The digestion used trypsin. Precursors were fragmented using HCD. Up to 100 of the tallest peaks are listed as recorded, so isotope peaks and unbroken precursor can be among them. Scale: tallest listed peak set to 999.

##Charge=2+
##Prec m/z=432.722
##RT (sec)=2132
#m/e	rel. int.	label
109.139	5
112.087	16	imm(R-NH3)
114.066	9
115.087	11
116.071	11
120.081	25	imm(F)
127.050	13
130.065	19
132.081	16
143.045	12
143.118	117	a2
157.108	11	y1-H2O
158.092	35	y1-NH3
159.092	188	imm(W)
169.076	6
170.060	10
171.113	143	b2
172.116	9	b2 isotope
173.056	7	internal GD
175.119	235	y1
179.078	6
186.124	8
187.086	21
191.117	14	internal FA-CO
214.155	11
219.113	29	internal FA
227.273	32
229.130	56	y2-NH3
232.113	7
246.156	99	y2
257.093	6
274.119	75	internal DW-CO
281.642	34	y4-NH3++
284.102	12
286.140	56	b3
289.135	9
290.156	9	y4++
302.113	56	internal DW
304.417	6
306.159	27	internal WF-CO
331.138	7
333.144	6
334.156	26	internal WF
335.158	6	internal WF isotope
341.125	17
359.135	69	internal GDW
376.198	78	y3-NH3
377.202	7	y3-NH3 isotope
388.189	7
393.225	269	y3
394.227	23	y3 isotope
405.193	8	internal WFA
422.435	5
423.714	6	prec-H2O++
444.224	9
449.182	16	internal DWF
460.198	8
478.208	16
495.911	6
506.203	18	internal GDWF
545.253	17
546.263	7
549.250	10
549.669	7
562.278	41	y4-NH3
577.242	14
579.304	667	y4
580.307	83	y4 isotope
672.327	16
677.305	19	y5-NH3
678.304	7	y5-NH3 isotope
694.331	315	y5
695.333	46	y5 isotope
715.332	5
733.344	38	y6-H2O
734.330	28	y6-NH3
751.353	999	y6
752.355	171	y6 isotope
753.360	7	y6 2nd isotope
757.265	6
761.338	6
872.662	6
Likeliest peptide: LGDWFAR
Confidence in the match: 99%
Modifications: none; Chemical formula: C41H57N11O10; Theoretical neutral mass: 863.4290 Da; Explained intensity: 91%; Cleavages seen: 6 of 6; Order not shown by the fragments: none